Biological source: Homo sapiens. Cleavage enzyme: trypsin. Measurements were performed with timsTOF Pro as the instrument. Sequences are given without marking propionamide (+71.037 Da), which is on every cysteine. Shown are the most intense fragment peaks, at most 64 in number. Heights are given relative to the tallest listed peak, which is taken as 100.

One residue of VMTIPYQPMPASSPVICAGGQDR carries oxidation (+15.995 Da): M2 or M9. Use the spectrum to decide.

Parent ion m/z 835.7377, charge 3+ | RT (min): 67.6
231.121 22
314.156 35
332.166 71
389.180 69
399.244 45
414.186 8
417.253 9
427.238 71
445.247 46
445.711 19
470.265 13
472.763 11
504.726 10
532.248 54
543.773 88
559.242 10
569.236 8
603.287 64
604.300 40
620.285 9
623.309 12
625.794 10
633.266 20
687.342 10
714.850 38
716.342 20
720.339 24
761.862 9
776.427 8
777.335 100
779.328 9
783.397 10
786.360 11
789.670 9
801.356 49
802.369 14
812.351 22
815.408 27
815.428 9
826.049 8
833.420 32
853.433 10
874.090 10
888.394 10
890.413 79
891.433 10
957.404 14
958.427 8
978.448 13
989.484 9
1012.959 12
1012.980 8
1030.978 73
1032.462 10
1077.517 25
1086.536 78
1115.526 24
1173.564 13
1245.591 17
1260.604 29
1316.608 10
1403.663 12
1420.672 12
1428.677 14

The fragment evidence, b3 at 332.166, b4 at 445.247 and y19++ at 1030.978, agrees with M9 but not with M2. The peptide is VMTIPYQPM[Oxidation]PASSPVICAGGQDR, with the modification on M9.

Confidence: almost certain
Explained peaks: b3-H2O = 314.16, b3 = 332.17, int PYQ = 389.18, a4 = 417.25, b4-H2O = 427.24, b4 = 445.25, y8++ = 445.71, y5 = 532.25, y10++ = 543.77, y6 = 603.29, int PYQPM[Oxidation] = 633.27, b6-H2O = 687.34, y14++ = 714.85, y7 = 777.34, b7-H2O = 815.41, b7 = 833.42, y8 = 890.41, y9 = 989.48, y19++ = 1030.98, b9 = 1077.52, y10 = 1086.54, y11 = 1173.56, b11 = 1245.59, y12 = 1260.60, y14 = 1428.68